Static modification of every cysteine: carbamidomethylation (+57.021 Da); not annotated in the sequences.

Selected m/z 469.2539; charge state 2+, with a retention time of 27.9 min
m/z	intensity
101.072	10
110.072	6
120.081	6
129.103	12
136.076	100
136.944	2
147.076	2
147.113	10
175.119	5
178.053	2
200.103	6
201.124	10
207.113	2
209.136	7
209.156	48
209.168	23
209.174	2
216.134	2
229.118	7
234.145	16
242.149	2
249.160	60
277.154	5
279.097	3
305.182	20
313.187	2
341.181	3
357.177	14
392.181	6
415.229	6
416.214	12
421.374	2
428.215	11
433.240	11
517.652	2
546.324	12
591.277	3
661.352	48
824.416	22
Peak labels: y(1) at 147.113; y(2) at 234.145; y(3) at 305.182; y(4) at 433.240; y(5) at 546.324; y(6) at 661.352; y(7) at 824.416; b(2) at 277.154; b(3) at 392.181; y(1)-H2O at 129.103; y(2)-H2O at 216.134; y(4)-H2O at 415.229; y(4)-NH3 at 416.214; a(2) at 249.160; internal QA at 200.103; internal DI-CO at 201.124; internal DI at 229.118; internal IQ at 242.149; internal YD at 279.097; internal IQA at 313.187; internal DIQ at 357.177; internal DIQA at 428.215; imm. Q at 101.072; imm. Y at 136.076
Sequence: LYDIQASK
ID confidence: almost certain
Mass error: +1.7 ppm
Precursor neutral mass: 936.493 Da

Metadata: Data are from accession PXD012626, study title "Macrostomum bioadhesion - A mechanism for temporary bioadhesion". The specimen is from Macrostomum lignano. Sample conditions: strain: DV1; material: tail tissue; extract: deglycosylated. The protein sample was treated with trypsin for digestion. Fragmentation by HCD; spectra measured on Q Exactive.